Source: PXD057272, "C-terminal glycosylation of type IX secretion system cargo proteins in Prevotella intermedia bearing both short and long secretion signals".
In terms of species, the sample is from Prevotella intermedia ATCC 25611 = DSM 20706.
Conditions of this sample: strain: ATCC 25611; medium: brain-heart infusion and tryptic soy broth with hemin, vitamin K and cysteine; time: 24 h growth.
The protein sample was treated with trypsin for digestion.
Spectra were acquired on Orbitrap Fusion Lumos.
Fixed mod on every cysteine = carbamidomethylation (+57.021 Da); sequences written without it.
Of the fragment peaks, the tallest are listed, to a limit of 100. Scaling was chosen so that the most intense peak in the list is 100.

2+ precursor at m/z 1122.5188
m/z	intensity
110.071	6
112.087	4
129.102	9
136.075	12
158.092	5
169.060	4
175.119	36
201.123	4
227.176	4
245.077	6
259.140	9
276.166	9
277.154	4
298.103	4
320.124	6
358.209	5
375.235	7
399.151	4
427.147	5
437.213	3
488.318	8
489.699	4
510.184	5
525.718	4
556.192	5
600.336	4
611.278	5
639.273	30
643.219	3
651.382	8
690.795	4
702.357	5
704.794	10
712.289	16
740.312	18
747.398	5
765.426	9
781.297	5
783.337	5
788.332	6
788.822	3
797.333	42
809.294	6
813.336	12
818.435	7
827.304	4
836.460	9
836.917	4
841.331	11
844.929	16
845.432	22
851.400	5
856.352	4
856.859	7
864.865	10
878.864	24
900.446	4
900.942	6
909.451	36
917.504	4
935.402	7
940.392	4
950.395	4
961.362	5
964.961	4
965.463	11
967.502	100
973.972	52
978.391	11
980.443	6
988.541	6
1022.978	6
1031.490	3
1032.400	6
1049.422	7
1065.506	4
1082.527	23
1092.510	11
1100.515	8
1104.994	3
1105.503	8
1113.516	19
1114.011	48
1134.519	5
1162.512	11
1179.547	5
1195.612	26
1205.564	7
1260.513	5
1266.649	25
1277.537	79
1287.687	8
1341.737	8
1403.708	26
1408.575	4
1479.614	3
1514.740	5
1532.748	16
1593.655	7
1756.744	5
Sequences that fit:
  (pyro)-QADEEREHALDMANYLVTR (confidence 99%)
Mods: cyclisation to pyroglutamate on the N-terminus | Precursor mass error: -2.1 ppm | Bond coverage: 17 of 18 | Measured neutral mass: 2243.023 Da | Order not fixed by the main ion series: Q1-A2
Peak assignments: [(175.12, "y1"), (276.17, "y2"), (375.24, "y3"), (488.32, "y4"), (651.38, "y5"), (765.43, "y6"), (836.46, "y7"), (967.50, "y8"), (1082.53, "y9"), (1195.61, "y10"), (1266.65, "y11"), (1403.71, "y12"), (702.36, "y12(2+)"), (1532.75, "y13"), (844.93, "y14(2+)"), (909.45, "y15(2+)"), (973.97, "y16(2+)"), (1031.49, "y17(2+)"), (298.10, "b3"), (427.15, "b4"), (556.19, "b5"), (712.29, "b6"), (841.33, "b7"), (978.39, "b8"), (1049.42, "b9"), (1162.51, "b10"), (1277.54, "b11"), (639.27, "b11(2+)"), (1408.58, "b12"), (704.79, "b12(2+)"), (1479.61, "b13"), (740.31, "b13(2+)"), (1593.66, "b14"), (797.33, "b14(2+)"), (878.86, "b15(2+)"), (935.40, "b16(2+)"), (158.09, "y1-NH3"), (259.14, "y2-NH3"), (358.21, "y3-NH3"), (1065.51, "y9-NH3"), (1514.74, "y13-H2O"), (900.45, "y15-H2O(2+)"), (900.94, "y15-NH3(2+)"), (964.96, "y16-H2O(2+)"), (965.46, "y16-NH3(2+)"), (1022.98, "y17-NH3(2+)"), (961.36, "b8-NH3"), (1032.40, "b9-NH3"), (1260.51, "b11-NH3"), (788.33, "b14-H2O(2+)"), (788.82, "b14-NH3(2+)"), (399.15, "a4"), (813.34, "a7"), (950.40, "a8"), (1134.52, "a10"), (1113.52, "parent-H2O(2+)"), (1114.01, "parent-NH3(2+)"), (201.12, "int. VT"), (245.08, "int. DE"), (277.15, "int. YL"), (437.21, "int. HALD"), (110.07, "immonium H"), (112.09, "immonium R-NH3"), (136.08, "immonium Y"), (845.43, "y14(2+) M+1")]